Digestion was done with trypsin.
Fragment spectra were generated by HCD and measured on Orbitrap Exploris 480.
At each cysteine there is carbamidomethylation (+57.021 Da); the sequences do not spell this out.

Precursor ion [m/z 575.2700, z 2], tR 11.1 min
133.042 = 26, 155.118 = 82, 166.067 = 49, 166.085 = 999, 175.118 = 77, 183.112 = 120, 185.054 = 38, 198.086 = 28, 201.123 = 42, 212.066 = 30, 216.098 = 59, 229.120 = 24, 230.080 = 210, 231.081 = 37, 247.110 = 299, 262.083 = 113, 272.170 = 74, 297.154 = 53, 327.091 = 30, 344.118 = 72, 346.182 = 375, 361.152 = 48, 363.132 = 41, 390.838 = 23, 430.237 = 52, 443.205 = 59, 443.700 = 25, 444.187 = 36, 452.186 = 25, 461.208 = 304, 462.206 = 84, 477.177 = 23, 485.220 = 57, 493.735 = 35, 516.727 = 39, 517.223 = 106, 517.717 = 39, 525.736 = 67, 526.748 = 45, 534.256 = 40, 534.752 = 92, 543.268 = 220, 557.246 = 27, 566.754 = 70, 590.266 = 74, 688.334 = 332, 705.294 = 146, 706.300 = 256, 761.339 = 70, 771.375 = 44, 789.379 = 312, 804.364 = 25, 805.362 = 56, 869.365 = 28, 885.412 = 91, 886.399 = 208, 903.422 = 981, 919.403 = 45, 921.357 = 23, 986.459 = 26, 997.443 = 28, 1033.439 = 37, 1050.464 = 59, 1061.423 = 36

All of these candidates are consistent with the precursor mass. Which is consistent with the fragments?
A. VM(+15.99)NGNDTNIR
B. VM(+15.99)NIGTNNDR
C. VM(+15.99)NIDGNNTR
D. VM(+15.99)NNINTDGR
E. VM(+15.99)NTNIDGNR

E.

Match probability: 0.99
Fragment ions: 175.118 -> y1+, 183.112 -> b2-CH4SO+, 198.086 -> internal-NT-H2O, 216.098 -> internal-NT, 247.110 -> b2+, 262.083 -> internal-M(+15.99)N, 297.154 -> b3-CH4SO+, 346.182 -> y3+, 361.152 -> b3+, 363.132 -> internal-M(+15.99)NT, 443.700 -> y8-NH3++, 444.187 -> b4-H2O+, 461.208 -> y4+, 477.177 -> internal-M(+15.99)NTN, 493.735 -> y9-CH4SO++, 516.727 -> y9-H2O++, 517.223 -> y9-NH3++, 525.736 -> y9++, 543.268 -> precursor-CH4SO++, 566.754 -> precursor-NH3++, 688.334 -> y6+, 771.375 -> y7-H2O+, 789.379 -> y7+, 885.412 -> y8-H2O+, 886.399 -> y8-NH3+, 903.422 -> y8+, 986.459 -> y9-CH4SO+, 1033.439 -> y9-NH3+, 1050.464 -> y9+